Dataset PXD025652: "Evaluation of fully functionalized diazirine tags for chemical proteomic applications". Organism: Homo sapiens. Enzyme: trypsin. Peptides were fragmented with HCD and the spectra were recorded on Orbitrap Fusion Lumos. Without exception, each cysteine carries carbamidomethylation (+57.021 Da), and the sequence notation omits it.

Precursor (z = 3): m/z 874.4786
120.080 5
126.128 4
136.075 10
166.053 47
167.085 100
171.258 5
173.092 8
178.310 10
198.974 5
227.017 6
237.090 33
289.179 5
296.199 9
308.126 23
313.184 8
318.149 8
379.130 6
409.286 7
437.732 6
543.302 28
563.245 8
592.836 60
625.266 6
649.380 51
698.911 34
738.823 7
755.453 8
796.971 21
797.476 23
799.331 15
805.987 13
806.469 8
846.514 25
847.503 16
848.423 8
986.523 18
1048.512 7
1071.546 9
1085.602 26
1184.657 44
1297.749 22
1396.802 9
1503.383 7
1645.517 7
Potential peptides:
1. IPQLYQSGVVVLVLTVLSSM[+15.9949]GLAAM[+15.9949]	0.90
Molecular formula: C118H201N27O35S2
Precursor mass error: -3.1 ppm
Bond coverage: 10 of 24
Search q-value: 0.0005
Species: Homo sapiens
Neutral mass: 2620.414 Da
Order not fixed by the main ion series: I1-V9, L14-L17, M20-L22
Fragment matches:
166.053 → y1
1184.657 → b11
237.090 → y2
1085.602 → b10
308.126 → y3
1297.749 → b12
986.523 → b9
799.331 → y8
136.075 → imm(Y)
1396.802 → b13
173.092 → y2-CH4SO
318.149 → internal M[+15.9949]GL
313.184 → internal GLAA
625.266 → y6
379.130 → internal SSM[+15.9949]G